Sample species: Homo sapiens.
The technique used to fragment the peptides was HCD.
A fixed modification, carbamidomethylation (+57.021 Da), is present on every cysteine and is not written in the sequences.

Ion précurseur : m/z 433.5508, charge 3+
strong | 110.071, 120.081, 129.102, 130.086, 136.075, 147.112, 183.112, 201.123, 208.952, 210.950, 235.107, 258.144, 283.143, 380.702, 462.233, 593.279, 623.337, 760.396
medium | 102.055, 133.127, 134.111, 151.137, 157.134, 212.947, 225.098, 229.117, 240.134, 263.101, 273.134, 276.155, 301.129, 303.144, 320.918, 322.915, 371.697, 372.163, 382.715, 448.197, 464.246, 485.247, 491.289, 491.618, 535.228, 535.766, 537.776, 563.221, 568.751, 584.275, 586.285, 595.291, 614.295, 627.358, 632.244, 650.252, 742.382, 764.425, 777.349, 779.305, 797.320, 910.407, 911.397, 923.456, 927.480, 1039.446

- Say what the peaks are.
  * 147.112 = y1
* 276.155 = y2
* 623.337 = y5
* 760.396 = y6
* 380.702 = y6++
* 923.456 = y7
* 462.233 = y7++
* 535.766 = y8++
* 593.279 = y9++
* 229.117 = b2
* 910.407 = b7
* 129.102 = y1-H2O
* 130.086 = y1-NH3
* 258.144 = y2-H2O
* 742.382 = y6-H2O
* 371.697 = y6-H2O++
* 584.275 = y9-H2O++
* 201.123 = a2
* 225.098 = internal HS
* 235.107 = internal SF
* 263.101 = internal DF
* 273.134 = internal YH-CO
* 301.129 = internal YH
* 372.163 = internal HSF
* 448.197 = internal FYH
* 485.247 = internal HSFL
* 535.228 = internal FYHS
* 563.221 = internal DFYH
* 102.055 = immonium E
* 110.071 = immonium H
* 120.081 = immonium F
* 136.075 = immonium Y

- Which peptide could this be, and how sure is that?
  LDFYHSFLEK
Certainty: 0.99

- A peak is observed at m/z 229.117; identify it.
  m/z 229.117 is due to b2, that is, the first 2 residues (LD), charge 1+.

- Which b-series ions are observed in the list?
  b2 and b7.

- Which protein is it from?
  Rho guanine nucleotide exchange factor 1 (ARHGEF1, Q92888), residues 97 to 106.